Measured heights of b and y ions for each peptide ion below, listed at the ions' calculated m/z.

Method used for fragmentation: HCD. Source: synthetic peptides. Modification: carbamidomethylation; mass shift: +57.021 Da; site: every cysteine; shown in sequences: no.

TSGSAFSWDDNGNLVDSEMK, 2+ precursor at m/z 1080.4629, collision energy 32
147.113 180 y1
189.087 160 b2
246.108 40 b3
278.153 400 y2
333.140 90 b4
404.178 270 b5
407.196 90 y3
494.228 679 y4
551.246 120 b6
609.255 999 y5
638.278 50 b7
708.323 509 y6
821.407 290 y7
824.357 30 b8
914.396 50 y16^2+
935.450 120 y8
939.384 50 b9
992.472 400 y9
1106.515 420 y10
1221.542 420 y11
1336.568 779 y12
1339.519 50 b13
1522.648 529 y13
1609.680 739 y14
1756.748 250 y15
1827.785 40 y16

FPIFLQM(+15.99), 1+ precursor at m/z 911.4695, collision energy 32
166.053 170 y1
245.128 310 b2
294.112 330 y2
358.213 999 b3
407.196 160 y3
505.281 509 b4
554.264 200 y4
618.365 230 b5

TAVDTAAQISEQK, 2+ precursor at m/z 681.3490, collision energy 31
147.113 100 y1
173.092 999 b2
272.160 140 b3
275.171 120 y2
387.187 150 b4
404.214 90 y3
488.235 50 b5
491.246 410 y4
559.272 50 b6
595.307 10 y11^2+
604.330 200 y5
630.309 30 b7
732.389 160 y6
758.368 20 b8
803.426 400 y7
871.452 10 b9
874.463 270 y8
958.484 30 b10
975.511 240 y9
1090.537 450 y10
1189.606 180 y11

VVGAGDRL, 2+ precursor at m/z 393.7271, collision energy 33
199.144 100 b2
256.166 30 b3
288.203 130 y2
460.251 70 y4
531.289 60 y5
588.310 999 y6
687.378 160 y7

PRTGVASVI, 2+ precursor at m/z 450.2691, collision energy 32
132.102 413 y1
231.170 130 y2
254.161 65 b2
256.153 22 b5^2+
291.672 43 b6^2+
335.188 98 b7^2+
412.230 43 b4
511.299 163 b5
582.336 293 b6
669.368 999 b7
768.436 391 b8

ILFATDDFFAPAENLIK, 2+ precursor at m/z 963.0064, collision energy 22
147.113 70 y1
227.175 130 b2
260.197 50 y2
373.281 20 y3
374.244 140 b3
445.281 120 b4
487.324 60 y4
546.329 70 b5
616.366 40 y5
661.356 80 b6
740.870 20 y13^2+
776.383 180 b7
784.456 999 y7
849.922 370 y15^2+
855.493 679 y8
906.464 70 y16^2+
923.451 240 b8
1002.562 480 y9
1070.519 250 b9
1141.556 380 b10
1149.630 140 y10
1264.657 130 y11
1379.684 140 y12
1480.732 120 y13
1551.769 70 y14
1698.837 20 y15

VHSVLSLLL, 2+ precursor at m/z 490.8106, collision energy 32
132.102 999 y1
237.135 275 b2
245.186 524 y2
324.167 275 b3
423.235 200 b4
536.319 337 b5
623.351 724 b6
736.435 699 b7
849.519 137 b8

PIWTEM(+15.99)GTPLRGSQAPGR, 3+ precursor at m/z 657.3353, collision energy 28
211.144 150 b2
397.223 50 b3
498.271 20 b4
519.794 50 y10^2+
570.318 10 y11^2+
598.828 70 y12^2+
627.314 20 b5
672.342 110 y7
736.867 130 y14^2+
787.391 330 y15^2+
869.933 20 b16^2+
880.431 999 y16^2+
936.973 130 y17^2+

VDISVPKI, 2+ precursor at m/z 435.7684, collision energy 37
132.102 20 y1
215.103 220 b2
260.197 260 y2
357.250 999 y3
456.318 60 y4
543.350 80 y5
656.434 30 y6
771.461 40 y7

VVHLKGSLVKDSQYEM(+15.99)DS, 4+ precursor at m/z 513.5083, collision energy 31
106.050 999 y1
199.144 360 b2
221.077 559 y2
336.203 480 b3
361.221 30 b7^2+
368.112 40 y3
392.908 30 b11^3+
417.763 90 b8^2+
421.919 40 b12^3+
449.287 170 b4
464.605 150 b13^3+
467.298 60 b9^2+
518.959 110 b14^3+
531.345 50 b10^2+
561.974 260 b15^3+
577.382 50 b5
610.985 50 b16^3+
632.375 80 b12^2+
696.404 410 b13^2+
777.936 260 b14^2+
842.457 190 b15^2+
933.588 140 b9